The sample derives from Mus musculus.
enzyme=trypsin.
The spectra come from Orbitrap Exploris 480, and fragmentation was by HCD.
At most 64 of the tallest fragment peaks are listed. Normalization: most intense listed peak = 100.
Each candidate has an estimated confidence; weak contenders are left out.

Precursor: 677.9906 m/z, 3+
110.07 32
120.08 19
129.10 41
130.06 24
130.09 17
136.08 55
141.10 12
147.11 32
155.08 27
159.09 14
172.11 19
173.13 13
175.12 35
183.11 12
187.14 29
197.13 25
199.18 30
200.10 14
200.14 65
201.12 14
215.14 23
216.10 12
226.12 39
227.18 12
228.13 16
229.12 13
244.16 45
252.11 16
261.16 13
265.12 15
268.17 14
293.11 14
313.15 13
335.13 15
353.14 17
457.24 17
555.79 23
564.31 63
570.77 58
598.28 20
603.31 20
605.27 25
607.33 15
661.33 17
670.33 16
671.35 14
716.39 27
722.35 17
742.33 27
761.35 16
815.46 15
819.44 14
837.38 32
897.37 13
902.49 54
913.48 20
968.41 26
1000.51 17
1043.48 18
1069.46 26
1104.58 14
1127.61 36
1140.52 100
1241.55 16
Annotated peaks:
147.11 y(1) +K
244.16 y(2) +P
605.27 y(5) +SNC[+57.0215]
742.33 y(6) +H
1043.48 y(9) +GML
1140.52 y(10) +P
570.77 y(10)^2
200.10 b(2) +QA
129.10 y(1)-18
130.09 y(1)-17
598.28 b(6)-18
761.35 b(7)-18
172.11 a(2)
268.17 int(LPG)
110.07 imm(H)
136.08 imm(Y)
Rank 1: QASTVEYLPGMLHSNC[+57.0215]PK
Probability correct: 0.90
Could also be: n/a
PTMs: carbamidomethylation on C16
Monoisotopic mass: 2030.9554 Da
Precursor error: -2.7 ppm
Share of listed intensity explained: 34%
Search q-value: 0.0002
Source protein: Nonsense-mediated mRNA decay factor SMG8 (Smg8, Q8VE18)
Protein positions: 740-757
Organism: Mus musculus
Order not fixed by the main ion series: Q1-A2, S3-L8, G10-L12, S14-C16
Probable second peptide in the scan: ITATMDDMLSTR (2+, m/z 677.82): y(1) 175.12, b(2) 215.14, y(6) 722.35, y(7) 837.38, y(8) 968.41, y(9) 1069.46, y(11) 1241.55